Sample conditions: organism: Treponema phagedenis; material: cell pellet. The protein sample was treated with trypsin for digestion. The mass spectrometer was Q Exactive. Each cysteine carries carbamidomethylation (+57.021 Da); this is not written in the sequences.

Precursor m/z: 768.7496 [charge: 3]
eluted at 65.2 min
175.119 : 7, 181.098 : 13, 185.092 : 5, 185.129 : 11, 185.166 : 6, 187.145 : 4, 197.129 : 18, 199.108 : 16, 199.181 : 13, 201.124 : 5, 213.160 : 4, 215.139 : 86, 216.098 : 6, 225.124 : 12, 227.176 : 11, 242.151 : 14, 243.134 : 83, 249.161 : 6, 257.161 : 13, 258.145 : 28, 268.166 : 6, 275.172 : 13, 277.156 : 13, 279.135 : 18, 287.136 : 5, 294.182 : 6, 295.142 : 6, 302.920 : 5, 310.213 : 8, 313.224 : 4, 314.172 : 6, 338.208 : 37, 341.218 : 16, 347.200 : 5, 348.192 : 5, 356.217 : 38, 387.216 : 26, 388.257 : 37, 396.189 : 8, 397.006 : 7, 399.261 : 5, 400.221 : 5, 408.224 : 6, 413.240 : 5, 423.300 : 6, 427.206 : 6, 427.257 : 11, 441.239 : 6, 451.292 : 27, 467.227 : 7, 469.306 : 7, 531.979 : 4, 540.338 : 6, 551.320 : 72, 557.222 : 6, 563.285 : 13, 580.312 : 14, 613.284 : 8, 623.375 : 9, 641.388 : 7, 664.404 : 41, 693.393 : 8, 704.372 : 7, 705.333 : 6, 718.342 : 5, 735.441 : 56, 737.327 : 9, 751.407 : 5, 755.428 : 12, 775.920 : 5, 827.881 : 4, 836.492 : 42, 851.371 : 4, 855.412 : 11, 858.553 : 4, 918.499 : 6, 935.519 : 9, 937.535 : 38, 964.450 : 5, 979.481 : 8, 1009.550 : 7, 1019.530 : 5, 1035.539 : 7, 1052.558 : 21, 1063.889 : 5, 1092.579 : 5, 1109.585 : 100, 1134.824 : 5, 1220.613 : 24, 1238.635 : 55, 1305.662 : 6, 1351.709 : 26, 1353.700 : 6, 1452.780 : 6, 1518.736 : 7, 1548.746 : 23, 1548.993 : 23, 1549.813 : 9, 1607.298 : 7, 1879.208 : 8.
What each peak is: 275.172 = y2, 388.257 = y3, 551.320 = y4, 664.404 = y5, 735.441 = y6, 836.492 = y7, 937.535 = y8, 1052.558 = y9, 1109.585 = y10, 1238.635 = y11, 1351.709 = y12, 1549.813 = y14, 243.134 = b2, 356.217 = b3, 469.306 = b4, 540.338 = b5, 641.388 = b6, 755.428 = b7, 257.161 = y2-H2O, 258.145 = y2-NH3, 1035.539 = y9-NH3, 1220.613 = y11-H2O, 225.124 = b2-H2O, 338.208 = b3-H2O, 451.292 = b4-H2O, 623.375 = b6-H2O, 935.519 = b9-H2O, 215.139 = a2, 181.098 = int. PT-H2O, 185.129 = int. LA, 199.108 = int. PT, 199.181 = int. II-CO, 216.098 = int. TN, 227.176 = int. II, 242.151 = int. LQ, 249.161 = int. LY-CO, 277.156 = int. LY, 287.136 = int. ATN, 348.192 = int. ALY, 399.261 = int. ILAT, 400.221 = int. LATN, 613.284 = int. PTIEGD
Plausible peptides:
1. EIILATNPTIEGDTTALYLQK | near certain
Molecular formula: C103H170N24O35
Theoretical neutral mass: 2303.2260 Da
Precursor error: +0.4 ppm
Intensity explained: 70%
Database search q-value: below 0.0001
Protein: Recombination protein RecR (recR, A0A0B7GYQ1)
Location: 135-155
Residues whose order the peaks leave open: E1-I2, P8-T9, Q20-K21